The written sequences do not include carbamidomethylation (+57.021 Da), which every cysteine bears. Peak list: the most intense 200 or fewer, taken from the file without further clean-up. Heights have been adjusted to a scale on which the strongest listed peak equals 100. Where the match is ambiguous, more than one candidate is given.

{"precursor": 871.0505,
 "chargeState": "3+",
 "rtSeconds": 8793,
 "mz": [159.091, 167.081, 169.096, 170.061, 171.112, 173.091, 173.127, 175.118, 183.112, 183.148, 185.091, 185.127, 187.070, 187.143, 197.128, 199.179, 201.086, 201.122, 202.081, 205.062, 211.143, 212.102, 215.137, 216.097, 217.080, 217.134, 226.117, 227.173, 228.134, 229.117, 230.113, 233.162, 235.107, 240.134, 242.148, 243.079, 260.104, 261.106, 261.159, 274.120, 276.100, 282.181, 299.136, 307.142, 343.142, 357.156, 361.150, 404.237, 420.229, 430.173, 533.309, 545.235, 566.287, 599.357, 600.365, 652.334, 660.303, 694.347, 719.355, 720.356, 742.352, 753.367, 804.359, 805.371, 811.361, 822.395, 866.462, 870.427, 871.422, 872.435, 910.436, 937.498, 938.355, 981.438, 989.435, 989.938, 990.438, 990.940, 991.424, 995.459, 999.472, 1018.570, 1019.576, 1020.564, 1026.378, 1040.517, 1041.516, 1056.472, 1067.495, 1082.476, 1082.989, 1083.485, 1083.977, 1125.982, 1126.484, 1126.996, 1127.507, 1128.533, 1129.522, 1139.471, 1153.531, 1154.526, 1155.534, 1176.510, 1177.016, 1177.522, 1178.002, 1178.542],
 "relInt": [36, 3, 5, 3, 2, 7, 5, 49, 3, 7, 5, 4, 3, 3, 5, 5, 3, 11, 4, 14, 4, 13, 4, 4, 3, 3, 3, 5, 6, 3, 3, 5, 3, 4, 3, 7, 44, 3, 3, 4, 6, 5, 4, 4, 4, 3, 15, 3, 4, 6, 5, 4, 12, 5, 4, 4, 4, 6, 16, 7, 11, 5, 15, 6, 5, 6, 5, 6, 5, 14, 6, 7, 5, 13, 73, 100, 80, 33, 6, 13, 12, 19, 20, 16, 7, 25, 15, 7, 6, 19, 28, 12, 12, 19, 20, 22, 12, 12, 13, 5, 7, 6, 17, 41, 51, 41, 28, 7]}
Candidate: MQTSWPASDIWMDFAQQYIDR with a sodium ion in place of a proton (+21.982 Da); the site is not settled
Estimated confidence: good
Ions assigned:
m/z 159.091: immonium W
m/z 175.118: y1
m/z 243.079: b2-NH3
m/z 260.104: b2
m/z 261.106: b2+i
m/z 343.142: b3-H2O
m/z 361.150: b3
m/z 430.173: b4-H2O
m/z 566.287: y4
m/z 694.347: y5
m/z 822.395: y6
m/z 989.435: y16²⁺
m/z 989.938: y16²⁺+i
m/z 990.438: y16²⁺+2i
m/z 990.940: y16²⁺+3i
m/z 1026.378: b9
m/z 1040.517: y8
m/z 1041.516: y8+i
m/z 1082.476: y17²⁺
m/z 1125.982: y18²⁺
m/z 1126.484: y18²⁺+i
m/z 1139.471: b10
m/z 1155.534: y9
m/z 1176.510: y19²⁺
m/z 1177.016: y19²⁺+i
m/z 1177.522: y19²⁺+2i

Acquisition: Proteins were digested with trypsin. MS used: Q Exactive.